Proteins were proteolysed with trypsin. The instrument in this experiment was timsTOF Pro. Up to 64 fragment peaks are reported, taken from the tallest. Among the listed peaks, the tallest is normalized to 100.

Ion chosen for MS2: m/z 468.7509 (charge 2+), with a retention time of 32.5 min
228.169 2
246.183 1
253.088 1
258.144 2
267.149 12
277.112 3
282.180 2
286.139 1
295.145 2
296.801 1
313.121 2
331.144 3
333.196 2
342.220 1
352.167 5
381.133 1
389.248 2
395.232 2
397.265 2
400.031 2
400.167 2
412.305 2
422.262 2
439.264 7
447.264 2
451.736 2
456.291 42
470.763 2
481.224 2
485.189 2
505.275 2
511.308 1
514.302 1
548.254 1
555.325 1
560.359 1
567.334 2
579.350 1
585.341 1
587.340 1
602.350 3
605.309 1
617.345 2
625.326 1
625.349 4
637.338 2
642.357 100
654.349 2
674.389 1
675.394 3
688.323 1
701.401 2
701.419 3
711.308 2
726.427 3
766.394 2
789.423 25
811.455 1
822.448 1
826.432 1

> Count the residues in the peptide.
Peptide length = 8 residues.

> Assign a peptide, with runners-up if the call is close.
- FFGEPALR | confident

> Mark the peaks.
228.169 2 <?>
246.183 1 <?>
253.088 1 <?>
258.144 2 <?>
267.149 12 <a2>
277.112 3 <?>
282.180 2 <int. PAL>
286.139 1 <?>
295.145 2 <b2>
296.801 1 <?>
313.121 2 <?>
331.144 3 <?>
333.196 2 <?>
342.220 1 <y3-17>
352.167 5 <b3>
381.133 1 <?>
389.248 2 <?>
395.232 2 <?>
397.265 2 <?>
400.031 2 <?>
400.167 2 <?>
412.305 2 <?>
422.262 2 <?>
439.264 7 <y4-17>
447.264 2 <?>
451.736 2 <?>
456.291 42 <y4>
470.763 2 <?>
481.224 2 <?>
485.189 2 <?>
505.275 2 <?>
511.308 1 <?>
514.302 1 <?>
548.254 1 <?>
555.325 1 <?>
560.359 1 <?>
567.334 2 <y5-18>
579.350 1 <?>
585.341 1 <y5>
587.340 1 <?>
602.350 3 <?>
605.309 1 <?>
617.345 2 <?>
625.326 1 <y6-17>
625.349 4 <?>
637.338 2 <?>
642.357 100 <y6>
654.349 2 <?>
674.389 1 <?>
675.394 3 <?>
688.323 1 <?>
701.401 2 <?>
701.419 3 <?>
711.308 2 <?>
726.427 3 <?>
766.394 2 <?>
789.423 25 <y7>
811.455 1 <?>
822.448 1 <?>
826.432 1 <?>

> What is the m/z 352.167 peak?
m/z 352.167 represents b3, namely the first 3 residues (FFG), charge 1+.

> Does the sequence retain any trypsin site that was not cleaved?
No missed cleavages.

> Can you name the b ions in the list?
b2 and b3.

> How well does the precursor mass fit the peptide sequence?
The calculated value is m/z 468.7505, and the resulting error is +0.8 ppm.